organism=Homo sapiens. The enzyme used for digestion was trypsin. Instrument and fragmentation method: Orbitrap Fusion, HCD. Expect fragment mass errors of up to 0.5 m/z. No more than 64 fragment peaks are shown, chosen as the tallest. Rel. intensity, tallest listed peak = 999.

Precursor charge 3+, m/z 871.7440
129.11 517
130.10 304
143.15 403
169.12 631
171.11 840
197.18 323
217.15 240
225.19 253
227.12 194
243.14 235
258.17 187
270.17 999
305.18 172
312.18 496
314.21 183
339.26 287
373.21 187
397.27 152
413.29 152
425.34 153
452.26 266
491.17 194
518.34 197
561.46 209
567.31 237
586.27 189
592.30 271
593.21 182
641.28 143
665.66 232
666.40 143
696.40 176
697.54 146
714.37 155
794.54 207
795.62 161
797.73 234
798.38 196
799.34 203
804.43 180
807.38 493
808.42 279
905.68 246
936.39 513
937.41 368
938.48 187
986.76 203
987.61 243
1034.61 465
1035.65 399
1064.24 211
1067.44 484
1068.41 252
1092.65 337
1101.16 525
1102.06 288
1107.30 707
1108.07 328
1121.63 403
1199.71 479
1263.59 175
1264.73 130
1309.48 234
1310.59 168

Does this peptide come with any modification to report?
No reportable modification.

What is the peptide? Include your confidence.
1. TDPVDIYKSWVNQMESQTGEASK - 99%

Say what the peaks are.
{"129.11": "y1-H2O", "217.15": "b2 or y2-NH3", "305.18": "y3", "314.21": "b3", "413.29": "b4", "491.17": "y5", "592.30": "y6", "641.28": "b6", "797.73": "y14(2+)", "804.43": "b7", "807.38": "y8", "808.42": "y8 iso1", "905.68": "y16(2+)", "936.39": "y9", "937.41": "y9 iso1", "986.76": "y17(2+)", "1067.44": "y10", "1068.41": "y10 iso1", "1101.16": "y19(2+)", "1309.48": "y12", "1310.59": "y12 iso1"}

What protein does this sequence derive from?
Ras GTPase-activating-like protein IQGAP1 (IQGAP1, P46940), residues 1089 to 1111.

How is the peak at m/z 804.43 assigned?
What appears at m/z 804.43 is b7, namely the first 7 residues (TDPVDIY), charge 1+.

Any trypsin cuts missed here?
1 altogether: after K8.